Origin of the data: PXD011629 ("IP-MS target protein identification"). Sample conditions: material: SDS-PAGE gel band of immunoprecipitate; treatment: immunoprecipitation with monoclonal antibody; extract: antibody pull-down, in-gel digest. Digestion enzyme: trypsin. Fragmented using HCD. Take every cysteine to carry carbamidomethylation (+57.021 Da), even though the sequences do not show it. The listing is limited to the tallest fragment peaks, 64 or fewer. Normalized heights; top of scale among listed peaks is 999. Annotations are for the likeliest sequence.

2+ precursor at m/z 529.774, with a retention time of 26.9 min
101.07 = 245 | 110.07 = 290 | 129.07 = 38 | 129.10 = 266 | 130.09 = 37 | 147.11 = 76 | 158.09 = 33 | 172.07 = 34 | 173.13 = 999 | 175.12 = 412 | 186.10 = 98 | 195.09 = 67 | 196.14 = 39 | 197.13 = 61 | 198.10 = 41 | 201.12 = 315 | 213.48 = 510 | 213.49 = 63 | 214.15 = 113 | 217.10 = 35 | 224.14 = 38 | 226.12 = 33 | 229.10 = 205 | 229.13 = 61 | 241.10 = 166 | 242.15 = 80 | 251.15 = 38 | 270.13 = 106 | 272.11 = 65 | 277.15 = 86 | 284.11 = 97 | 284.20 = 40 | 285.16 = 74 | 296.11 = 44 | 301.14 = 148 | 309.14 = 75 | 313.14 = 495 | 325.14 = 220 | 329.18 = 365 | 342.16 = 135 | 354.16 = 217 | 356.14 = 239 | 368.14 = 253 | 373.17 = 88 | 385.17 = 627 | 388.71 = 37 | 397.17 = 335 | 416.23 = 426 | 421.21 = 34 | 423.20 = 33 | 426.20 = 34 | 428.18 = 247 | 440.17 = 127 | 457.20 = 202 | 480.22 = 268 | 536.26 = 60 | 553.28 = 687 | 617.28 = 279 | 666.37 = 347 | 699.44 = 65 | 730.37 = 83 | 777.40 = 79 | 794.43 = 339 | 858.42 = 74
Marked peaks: 175.12 is y1; 423.20 is y3; 480.22 is y4; 617.28 is y5; 309.14 is y5++; 730.37 is y6; 858.42 is y7; 201.12 is b2; 329.18 is b3; 158.09 is y1-NH3; 416.23 is y4-CH4SO; 553.28 is y5-CH4SO; 277.15 is y5-CH4SO++; 666.37 is y6-CH4SO; 794.43 is y7-CH4SO; 173.13 is a2; 101.07 is imm Q; 110.07 is imm H
Assignment: SIQIHGTM(+15.99)R
Chance of being right: 0.99
Elemental formula: C43H75N15O14S
Calculated mass: 1057.5339 Da
Protein match: Extended synaptotagmin-2 (ESYT2, A0FGR8)
Protein positions: 293-301